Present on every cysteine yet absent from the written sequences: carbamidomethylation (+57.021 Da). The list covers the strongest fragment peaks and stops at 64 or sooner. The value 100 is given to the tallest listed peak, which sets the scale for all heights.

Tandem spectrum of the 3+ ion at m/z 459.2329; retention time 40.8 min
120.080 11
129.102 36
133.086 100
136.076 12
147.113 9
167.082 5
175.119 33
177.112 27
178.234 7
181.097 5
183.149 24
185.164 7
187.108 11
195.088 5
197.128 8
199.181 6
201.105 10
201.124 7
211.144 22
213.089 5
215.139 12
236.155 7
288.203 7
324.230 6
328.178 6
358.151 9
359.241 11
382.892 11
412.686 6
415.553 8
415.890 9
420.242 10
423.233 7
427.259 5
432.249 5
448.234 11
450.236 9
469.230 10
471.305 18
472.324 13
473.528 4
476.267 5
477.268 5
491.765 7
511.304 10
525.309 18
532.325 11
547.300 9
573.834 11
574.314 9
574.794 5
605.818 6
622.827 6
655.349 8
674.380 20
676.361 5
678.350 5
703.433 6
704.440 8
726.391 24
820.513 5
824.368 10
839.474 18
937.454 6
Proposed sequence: MPPLIADS(+79.97)PKAR, probability 0.99
Mods: phosphorylation on S8
Calculated monoisotopic mass: 1374.6731 Da
Error: +2.8 ppm
Precursor neutral mass: 1374.677 Da
Interpreted peaks: y1 (175.119); a2 (201.105); y4++ (236.155); internal PLI (324.230); y6-H3PO4++ (328.178); y7++ (412.686); y11+++ (415.553); y11+++ iso1 (415.890); y8-H3PO4++ (420.242); y8++ (469.230); y4 (471.305); y10-H3PO4++ (525.309); y11-H3PO4++ (573.834); y11++ (622.827); y6-H3PO4 (655.349); y7-H3PO4 (726.391); y7 (824.368); y8-H3PO4 (839.474); y8 (937.454)

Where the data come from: Sample from Mus musculus. Recorded for this sample: strain: C57; material: sensorimotor cortex homogenate; treatment: monomeric alpha-synuclein (control); time: 3 months post-injection; extract: phosphopeptide enrichment (PolyMAC). For digestion, trypsin was used. Mass spectrometer: Orbitrap Fusion Lumos. Fragmentation method: HCD.